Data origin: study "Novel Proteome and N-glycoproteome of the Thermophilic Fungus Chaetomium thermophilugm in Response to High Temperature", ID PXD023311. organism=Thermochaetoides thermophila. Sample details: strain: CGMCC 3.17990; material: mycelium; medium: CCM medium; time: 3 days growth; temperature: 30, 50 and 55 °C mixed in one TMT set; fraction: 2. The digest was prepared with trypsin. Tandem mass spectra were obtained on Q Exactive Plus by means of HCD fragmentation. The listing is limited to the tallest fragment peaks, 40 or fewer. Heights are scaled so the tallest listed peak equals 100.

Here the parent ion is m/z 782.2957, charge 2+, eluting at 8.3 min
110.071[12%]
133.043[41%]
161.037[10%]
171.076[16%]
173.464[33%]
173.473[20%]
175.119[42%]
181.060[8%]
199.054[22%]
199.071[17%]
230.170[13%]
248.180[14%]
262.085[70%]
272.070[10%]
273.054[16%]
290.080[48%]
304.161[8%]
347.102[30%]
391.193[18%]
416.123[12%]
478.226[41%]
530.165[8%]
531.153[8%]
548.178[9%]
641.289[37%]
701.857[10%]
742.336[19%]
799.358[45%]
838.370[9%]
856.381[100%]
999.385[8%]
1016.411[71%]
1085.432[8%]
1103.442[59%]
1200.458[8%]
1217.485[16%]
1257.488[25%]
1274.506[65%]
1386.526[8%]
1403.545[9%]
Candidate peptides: {"C[+57.0215]EGNSC[+57.0215]GGTYSSER": "99%"}
Formula: C58H90N20O27S2
Theoretical neutral mass: 1562.5726 Da
Error: +2.7 ppm
Intensity explained: 80%
Neutral mass: 1562.577 Da
Residues the ladder does not order: none
Annotated peaks:
m/z 133.04: a1+
m/z 175.12: y1+
m/z 262.09: a2+
m/z 272.07: b2-H2O+
m/z 290.08: b2+
m/z 304.16: y2+
m/z 347.10: b3+
m/z 391.19: y3+
m/z 478.23: y4+
m/z 530.17: b5-H2O+
m/z 531.15: b5-NH3+
m/z 548.18: b5+
m/z 641.29: y5+
m/z 742.34: y6+
m/z 799.36: y7+
m/z 838.37: y8-H2O+
m/z 856.38: y8+
m/z 999.39: y9-NH3+
m/z 1016.41: y9+
m/z 1085.43: y10-H2O+
m/z 1103.44: y10+
m/z 1200.46: y11-NH3+
m/z 1217.49: y11+
m/z 1257.49: y12-NH3+
m/z 1274.51: y12+
m/z 1386.53: y13-NH3+
m/z 1403.55: y13+